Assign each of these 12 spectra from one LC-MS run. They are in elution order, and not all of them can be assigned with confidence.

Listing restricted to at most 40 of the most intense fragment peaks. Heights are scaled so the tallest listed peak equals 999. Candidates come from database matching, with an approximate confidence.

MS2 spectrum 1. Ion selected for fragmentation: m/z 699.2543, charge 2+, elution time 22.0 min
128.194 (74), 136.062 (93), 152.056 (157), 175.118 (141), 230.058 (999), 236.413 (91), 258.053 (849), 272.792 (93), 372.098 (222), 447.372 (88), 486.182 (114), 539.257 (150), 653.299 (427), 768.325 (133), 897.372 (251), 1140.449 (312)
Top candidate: YQC(+57.02)T(+79.97)FEGC(+57.02)PR
Confidence: tentative, 40%
Competing matches: Y(+79.97)QC(+57.02)TFEGC(+57.02)PR - speculative, 20%
Positional isomers that this scan does not fully resolve.
Measured neutral mass: 1396.494 Da
Peak identities under the best match:
175.12	y1

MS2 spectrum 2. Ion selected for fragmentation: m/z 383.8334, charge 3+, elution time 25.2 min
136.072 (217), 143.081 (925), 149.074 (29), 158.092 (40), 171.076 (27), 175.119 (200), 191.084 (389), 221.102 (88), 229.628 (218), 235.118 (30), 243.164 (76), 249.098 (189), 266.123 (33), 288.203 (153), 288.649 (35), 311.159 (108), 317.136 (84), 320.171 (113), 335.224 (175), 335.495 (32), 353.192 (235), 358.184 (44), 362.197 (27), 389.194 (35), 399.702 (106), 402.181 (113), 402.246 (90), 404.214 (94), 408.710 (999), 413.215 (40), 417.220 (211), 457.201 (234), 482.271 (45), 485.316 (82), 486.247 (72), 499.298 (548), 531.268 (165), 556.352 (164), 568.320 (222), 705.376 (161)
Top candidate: SMQHS(+79.97)PNLR
Confidence: firm, 99%
Competing matches: none in contention
Mods: phosphorylation on S5; Error: -1.2 ppm; Share of listed intensity explained: 39%; Measured neutral mass: 1148.478 Da
Peak identities:
499.30	y4
191.08	a2
353.19	y6-H3PO4^2
457.20	y7-H2O^2
568.32	y5-H3PO4
417.22	y7-H3PO4^2
175.12	y1
705.38	y6-H3PO4
288.20	y2
402.18	y6^2
402.25	y3
482.27	y4-NH3
158.09	y1-NH3

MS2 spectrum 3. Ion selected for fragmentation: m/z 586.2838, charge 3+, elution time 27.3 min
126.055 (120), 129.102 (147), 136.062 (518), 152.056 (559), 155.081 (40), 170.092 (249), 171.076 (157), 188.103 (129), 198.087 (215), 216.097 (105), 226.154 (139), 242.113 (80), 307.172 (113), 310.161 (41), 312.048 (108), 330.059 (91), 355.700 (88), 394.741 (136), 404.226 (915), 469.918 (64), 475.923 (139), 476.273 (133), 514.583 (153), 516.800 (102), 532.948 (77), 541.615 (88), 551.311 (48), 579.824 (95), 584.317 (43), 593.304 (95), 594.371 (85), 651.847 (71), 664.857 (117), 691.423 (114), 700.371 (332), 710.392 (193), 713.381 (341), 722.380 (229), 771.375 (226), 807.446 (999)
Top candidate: QSPGSTS(+79.97)PKPPHTLSR
Confidence: good, 85%
Competing matches: none in contention
Mods: phosphorylation on S7; Error: -0.5 ppm; Share of listed intensity explained: 49%; Measured neutral mass: 1755.830 Da
Peak identities:
807.45	y7
404.23	y7^2
722.38	y14-H3PO4^2
771.38	y14^2
198.09	b2-H2O
710.39	y6
514.58	y14^3
226.15	internal PK
188.10	a2
307.17	y5^2
216.10	b2
516.80	y9^2
355.70	y6^2
242.11	internal SPG
551.31	y10-H3PO4^2
155.08	internal PG

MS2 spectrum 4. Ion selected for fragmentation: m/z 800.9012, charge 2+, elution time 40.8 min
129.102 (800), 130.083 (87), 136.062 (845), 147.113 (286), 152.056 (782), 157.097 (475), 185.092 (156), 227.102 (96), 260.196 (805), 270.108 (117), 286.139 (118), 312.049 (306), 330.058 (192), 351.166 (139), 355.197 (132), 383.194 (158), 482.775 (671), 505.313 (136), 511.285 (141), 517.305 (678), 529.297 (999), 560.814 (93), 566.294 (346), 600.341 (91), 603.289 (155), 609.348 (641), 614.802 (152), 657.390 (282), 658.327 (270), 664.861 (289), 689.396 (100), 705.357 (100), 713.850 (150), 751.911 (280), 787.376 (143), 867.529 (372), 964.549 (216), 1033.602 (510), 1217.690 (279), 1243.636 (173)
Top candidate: GVEPSPS(+79.97)PIKPGDIK
Confidence: firm, 99%
Competing matches: none in contention
Mods: phosphorylation on S7; Error: -1.9 ppm; Share of listed intensity explained: 64%; Measured neutral mass: 1599.788 Da
Peak identities:
529.30	y5
260.20	y2
129.10	a2
517.31	y10-H3PO4^2
609.35	y12-H3PO4^2
1033.60	y10-H3PO4
157.10	b2
867.53	y8
566.29	y10^2
147.11	y1
657.39	y6
751.91	p-H3PO4^2
1217.69	y12-H3PO4
1243.64	b13-H3PO4
383.19	b4
185.09	internal PS
603.29	internal PS(+79.97)PIK
713.85	y13-H2O^2
511.29	y5-H2O
355.20	a4
286.14	b3
270.11	internal PGD
227.10	internal EP

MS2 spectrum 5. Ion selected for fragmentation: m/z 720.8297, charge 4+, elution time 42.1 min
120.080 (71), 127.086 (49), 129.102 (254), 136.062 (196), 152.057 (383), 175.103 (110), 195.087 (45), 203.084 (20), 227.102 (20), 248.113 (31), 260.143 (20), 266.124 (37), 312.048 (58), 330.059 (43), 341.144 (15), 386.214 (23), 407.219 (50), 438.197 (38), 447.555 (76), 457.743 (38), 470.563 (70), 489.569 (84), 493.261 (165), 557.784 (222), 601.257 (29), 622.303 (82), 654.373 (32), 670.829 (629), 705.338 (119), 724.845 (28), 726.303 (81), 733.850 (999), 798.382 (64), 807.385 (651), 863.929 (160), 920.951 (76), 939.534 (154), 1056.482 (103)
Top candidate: AMKPPGGESSNLFGS(+79.97)PEEATPSSRPNR
Confidence: firm, 99%
Competing matches: none in contention
Mods: phosphorylation on S15; Error: -0.4 ppm; Share of listed intensity explained: 67%; Measured neutral mass: 2879.290 Da
Peak identities:
733.85	y14-H3PO4^2
807.39	y15-H3PO4^2
670.83	y12^2
557.78	y10^2
493.26	y9^2
863.93	y16-H3PO4^2
705.34	y13-H3PO4^2
1056.48	b11
622.30	y11^2
447.56	y12^3
920.95	y17-H3PO4^2
120.08	immonium F
407.22	y7^2
457.74	y8^2
438.20	internal PPGGE
386.21	y3
203.08	b2
260.14	internal MK
227.10	internal PE
341.14	internal PGGE

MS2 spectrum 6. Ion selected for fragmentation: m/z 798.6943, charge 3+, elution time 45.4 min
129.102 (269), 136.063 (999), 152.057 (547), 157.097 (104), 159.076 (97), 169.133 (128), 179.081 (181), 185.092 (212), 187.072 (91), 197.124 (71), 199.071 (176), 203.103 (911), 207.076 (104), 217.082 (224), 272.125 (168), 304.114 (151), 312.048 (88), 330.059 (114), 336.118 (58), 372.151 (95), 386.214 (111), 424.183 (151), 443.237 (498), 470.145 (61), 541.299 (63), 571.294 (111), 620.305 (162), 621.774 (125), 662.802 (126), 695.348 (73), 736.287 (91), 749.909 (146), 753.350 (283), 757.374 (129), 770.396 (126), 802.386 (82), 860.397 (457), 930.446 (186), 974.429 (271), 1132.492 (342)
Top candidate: VGDST(+79.97)PVSEKPVSAAVDANASESP
Confidence: tentative, 50%
Competing matches: VGDS(+79.97)TPVSEKPVSAAVDANASESP - speculative, 20%; VGDSTPVSEKPVS(+79.97)AAVDANASESP - speculative, 10%; VGDSTPVS(+79.97)EKPVSAAVDANASESP - speculative, 5%
Positional isomers that this scan does not fully resolve.
Measured neutral mass: 2393.061 Da
Peak identities under the best match:
203.10	y2
860.40	b17^2
753.35	b15^2
129.10	a2
185.09	y2-H2O
272.13	b3
304.11	internal SES
157.10	b2
372.15	internal DANA
736.29	b7
541.30	internal PVSEK

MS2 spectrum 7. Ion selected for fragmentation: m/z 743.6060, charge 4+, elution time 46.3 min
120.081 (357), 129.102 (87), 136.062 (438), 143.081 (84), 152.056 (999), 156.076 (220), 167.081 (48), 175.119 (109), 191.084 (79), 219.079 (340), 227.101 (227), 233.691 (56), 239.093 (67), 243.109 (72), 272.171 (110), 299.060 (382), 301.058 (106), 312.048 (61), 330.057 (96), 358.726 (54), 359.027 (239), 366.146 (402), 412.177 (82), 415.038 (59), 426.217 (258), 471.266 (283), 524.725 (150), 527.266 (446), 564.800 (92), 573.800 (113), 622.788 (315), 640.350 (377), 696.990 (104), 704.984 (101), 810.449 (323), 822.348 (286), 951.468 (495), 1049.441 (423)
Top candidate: DTTLIRHS(+79.97)PQPSPSSSFNEGLLTGGHR
Confidence: speculative, 20%
Competing matches: DT(+79.97)TLIRHSPQPSPSSSFNEGLLTGGHR - speculative, 15%; DTTLIRHSPQPS(+79.97)PSSSFNEGLLTGGHR - speculative, 10%; DTT(+79.97)LIRHSPQPSPSSSFNEGLLTGGHR - speculative, 5%
Positional isomers that this scan does not fully resolve.
Measured neutral mass: 2970.395 Da
Peak identities under the best match:
527.27	y5
640.35	y6
120.08	immonium F
810.45	y8
426.22	y4
175.12	y1

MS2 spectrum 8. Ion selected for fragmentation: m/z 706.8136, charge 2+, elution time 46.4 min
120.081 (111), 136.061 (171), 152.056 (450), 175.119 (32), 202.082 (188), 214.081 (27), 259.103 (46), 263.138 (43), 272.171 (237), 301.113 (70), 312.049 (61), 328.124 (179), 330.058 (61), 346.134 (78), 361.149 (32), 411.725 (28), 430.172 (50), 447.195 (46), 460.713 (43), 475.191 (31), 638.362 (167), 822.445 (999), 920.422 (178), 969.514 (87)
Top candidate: NSGSFPSPSIS(+79.97)PR
Confidence: fair, 80%
Competing matches: NSGSFPSPS(+79.97)ISPR - speculative, 15%; NSGSFPS(+79.97)PSISPR - speculative, 5%
Positional isomers that this scan does not fully resolve.
Measured neutral mass: 1411.613 Da
Peak identities under the best match:
822.45	y8-H3PO4
272.17	y2
202.08	b2
328.12	b4-H2O
920.42	y8
638.36	y6-H3PO4
120.08	immonium F
969.51	y9-H3PO4
346.13	b4
259.10	b3
460.71	y8^2
175.12	y1
475.19	b5-H2O
411.73	y8-H3PO4^2

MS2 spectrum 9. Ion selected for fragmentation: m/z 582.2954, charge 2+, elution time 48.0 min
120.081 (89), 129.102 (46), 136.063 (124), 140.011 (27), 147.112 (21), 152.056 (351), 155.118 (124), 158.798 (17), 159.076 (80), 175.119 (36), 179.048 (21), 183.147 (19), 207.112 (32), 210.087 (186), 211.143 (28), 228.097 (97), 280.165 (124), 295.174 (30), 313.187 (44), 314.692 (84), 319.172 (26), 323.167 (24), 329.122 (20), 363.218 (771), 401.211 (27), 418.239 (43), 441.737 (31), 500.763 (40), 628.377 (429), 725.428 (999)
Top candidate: ASS(+79.97)LPPIVGSR
Confidence: good, 95%
Competing matches: none in contention
Mods: phosphorylation on S3; Error: +1.3 ppm; Share of listed intensity explained: 66%; Measured neutral mass: 1162.576 Da
Peak identities:
725.43	y7
363.22	y7^2
628.38	y6
228.10	b3-H3PO4
314.69	y6^2
159.08	b2
418.24	y4
175.12	y1
211.14	internal LP
401.21	y4-NH3
319.17	y3
183.15	internal LP-CO

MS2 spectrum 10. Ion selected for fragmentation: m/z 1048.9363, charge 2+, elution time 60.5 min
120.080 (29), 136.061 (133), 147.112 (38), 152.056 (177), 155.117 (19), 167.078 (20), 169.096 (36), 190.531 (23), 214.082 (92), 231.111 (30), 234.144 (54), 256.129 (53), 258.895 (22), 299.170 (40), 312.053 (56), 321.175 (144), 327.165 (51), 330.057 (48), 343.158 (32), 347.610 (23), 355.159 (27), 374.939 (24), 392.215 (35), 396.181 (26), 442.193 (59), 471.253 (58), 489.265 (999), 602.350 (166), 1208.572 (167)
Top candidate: SGS(+79.97)LDDSFSDFQELPASSK
Confidence: fair, 75%
Competing matches: S(+79.97)GSLDDSFSDFQELPASSK - speculative, 20%
Positional isomers that this scan does not fully resolve.
Measured neutral mass: 2095.858 Da
Peak identities under the best match:
489.27	y5
1208.57	y11
602.35	y6
321.18	y3
214.08	b3-H3PO4
442.19	b5-H3PO4
471.25	y5-H2O
312.05	b3
234.14	y2
256.13	internal PAS
327.17	b4-H3PO4
147.11	y1
169.10	internal PA
392.22	y4
343.16	internal PASS
120.08	immonium F

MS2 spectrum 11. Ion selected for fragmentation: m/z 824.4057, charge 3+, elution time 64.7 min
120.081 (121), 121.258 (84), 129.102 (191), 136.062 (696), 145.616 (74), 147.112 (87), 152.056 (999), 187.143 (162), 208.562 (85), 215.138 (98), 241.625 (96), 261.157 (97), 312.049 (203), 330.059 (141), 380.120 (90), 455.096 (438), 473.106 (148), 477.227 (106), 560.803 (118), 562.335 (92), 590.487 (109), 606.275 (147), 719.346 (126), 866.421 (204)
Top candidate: IKTGS(+79.97)PGSEVVTLQQFLEESNK
Confidence: tentative, 55%
Competing matches: IKTGSPGSEVVT(+79.97)LQQFLEESNK - speculative, 15%; IKTGSPGS(+79.97)EVVTLQQFLEESNK - speculative, 10%; IKT(+79.97)GSPGSEVVTLQQFLEESNK - speculative, 5%
Positional isomers that this scan does not fully resolve.
Measured neutral mass: 2470.195 Da
Peak identities under the best match:
866.42	y7
129.10	y1-H2O
606.28	y5
719.35	y6
120.08	immonium F
477.23	y4
261.16	y2
147.11	y1

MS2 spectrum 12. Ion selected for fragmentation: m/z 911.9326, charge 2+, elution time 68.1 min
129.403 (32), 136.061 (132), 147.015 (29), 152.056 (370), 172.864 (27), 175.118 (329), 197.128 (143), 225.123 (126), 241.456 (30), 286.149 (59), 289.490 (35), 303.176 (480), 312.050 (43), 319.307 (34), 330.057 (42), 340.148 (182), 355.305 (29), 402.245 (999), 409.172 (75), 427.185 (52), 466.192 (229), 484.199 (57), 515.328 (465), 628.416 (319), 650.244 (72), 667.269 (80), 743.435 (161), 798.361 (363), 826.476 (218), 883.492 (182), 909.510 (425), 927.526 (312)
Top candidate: (-17.03)-QIDSGSNLTT(+79.97)DLIVQR
Confidence: good, 95%
Competing matches: none in contention
Mods: cyclisation to pyroglutamate on the N-terminus and phosphorylation on T10; Error: -0.2 ppm; Share of listed intensity explained: 76%; Measured neutral mass: 1821.851 Da
Peak identities:
402.25	y3
303.18	y2
515.33	y4
798.36	b8
175.12	y1
628.42	y5
927.53	y8-H3PO4
466.19	b5-H2O
826.48	y7-H3PO4
340.15	b3
743.44	y6
197.13	a2
225.12	b2
667.27	b7-H2O
409.17	b4-H2O
286.15	y2-NH3
484.20	b5
427.19	b4

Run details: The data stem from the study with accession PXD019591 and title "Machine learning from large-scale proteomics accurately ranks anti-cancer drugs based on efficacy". The specimen is from Homo sapiens. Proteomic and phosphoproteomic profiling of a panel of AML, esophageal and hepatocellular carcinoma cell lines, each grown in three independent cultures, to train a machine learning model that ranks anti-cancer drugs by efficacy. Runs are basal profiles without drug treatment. Conditions of this sample: material: cancer cell line. Enzyme: trypsin. The data come from Q Exactive Plus.